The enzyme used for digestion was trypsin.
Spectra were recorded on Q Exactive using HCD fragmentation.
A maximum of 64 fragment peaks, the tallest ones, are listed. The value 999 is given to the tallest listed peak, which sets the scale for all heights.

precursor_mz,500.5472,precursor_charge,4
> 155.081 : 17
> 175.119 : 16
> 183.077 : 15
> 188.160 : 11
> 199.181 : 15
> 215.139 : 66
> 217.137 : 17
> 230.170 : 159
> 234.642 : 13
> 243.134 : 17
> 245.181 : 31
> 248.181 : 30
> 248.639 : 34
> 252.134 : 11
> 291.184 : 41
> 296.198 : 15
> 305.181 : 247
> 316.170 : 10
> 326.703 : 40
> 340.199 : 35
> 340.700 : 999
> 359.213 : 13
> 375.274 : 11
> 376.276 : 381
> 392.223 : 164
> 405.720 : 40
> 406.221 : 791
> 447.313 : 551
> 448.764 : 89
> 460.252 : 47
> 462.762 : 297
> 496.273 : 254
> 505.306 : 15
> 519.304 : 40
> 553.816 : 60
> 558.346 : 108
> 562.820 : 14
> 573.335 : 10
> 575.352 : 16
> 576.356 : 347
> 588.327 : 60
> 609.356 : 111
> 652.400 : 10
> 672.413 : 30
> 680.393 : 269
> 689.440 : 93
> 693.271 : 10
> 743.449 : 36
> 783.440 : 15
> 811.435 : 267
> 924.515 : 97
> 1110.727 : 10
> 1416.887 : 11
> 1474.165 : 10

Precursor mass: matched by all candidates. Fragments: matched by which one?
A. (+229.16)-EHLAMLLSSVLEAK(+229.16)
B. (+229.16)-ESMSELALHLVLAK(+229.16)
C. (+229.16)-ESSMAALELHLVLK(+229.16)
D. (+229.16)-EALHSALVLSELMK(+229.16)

A
Number of matched b and y ions: 17 for A, 3 for B, 3 for C and 4 for D.

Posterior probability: 99%
Peak assignments:
- y1, 376.276
- y2, 447.313
- y3, 576.356
- y4, 689.440
- b1, 359.213
- b2, 496.273
- b2(2+), 248.639
- b3, 609.356
- b3(2+), 305.181
- b4, 680.393
- b4(2+), 340.700
- b5, 811.435
- b5(2+), 406.221
- b6, 924.515
- b6(2+), 462.762
- b7(2+), 519.304
- b8(2+), 562.820
- y3-H2O, 558.346
- y4-NH3, 672.413
- y12-H2O(2+), 743.449
- b8-H2O(2+), 553.816
- a4, 652.400
- a5, 783.440
- int(LE-CO), 215.139
- int(LE), 243.134
- int(LAM), 316.170
- tag ion, 230.170